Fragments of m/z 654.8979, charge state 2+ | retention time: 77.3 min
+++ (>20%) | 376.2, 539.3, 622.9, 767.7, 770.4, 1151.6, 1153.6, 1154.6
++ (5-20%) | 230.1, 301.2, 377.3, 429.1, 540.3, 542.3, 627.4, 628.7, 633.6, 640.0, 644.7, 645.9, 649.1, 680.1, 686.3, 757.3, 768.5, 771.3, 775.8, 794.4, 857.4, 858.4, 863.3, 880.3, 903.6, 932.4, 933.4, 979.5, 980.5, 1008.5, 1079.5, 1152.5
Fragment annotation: b1+ = 301.2, y1+ = 376.2, y1+ M+1 = 377.3, b2+ = 429.1, y2+ = 539.3, y2+ M+1 = 540.3, b3+ = 542.3, a4+ = 627.4, precursor-H2O++ = 645.9, b5+ = 770.4, b5+ M+1 = 771.3, y5+ = 880.3, b6+ = 933.4, y6+ = 1008.5
Likeliest peptide: (+229.16)-AQLLDYK(+229.16)
Estimated confidence: 95%
Runners-up: none close
Modified residues: a TMT 6/10/11-plex tag on the N-terminus and a TMT 6/10/11-plex tag on K7
Theoretical neutral mass: 1307.7855 Da
Explained intensity: 50%
Cleavages seen: 5 of 6
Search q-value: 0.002
Measured neutral mass: 1307.781 Da
Stretches of unproven order: L4-D5

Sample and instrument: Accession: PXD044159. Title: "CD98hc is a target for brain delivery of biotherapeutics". Source species: Homo sapiens. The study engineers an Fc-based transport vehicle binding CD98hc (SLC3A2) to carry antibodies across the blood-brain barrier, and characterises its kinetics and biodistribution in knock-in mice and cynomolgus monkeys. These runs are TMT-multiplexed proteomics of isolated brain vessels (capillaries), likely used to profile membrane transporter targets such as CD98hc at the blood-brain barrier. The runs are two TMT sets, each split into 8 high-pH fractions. Cleavage enzyme: trypsin. Note that the data were acquired on Orbitrap Fusion with CID fragmentation. Fragment masses are of low resolution, good to about 0.5 m/z.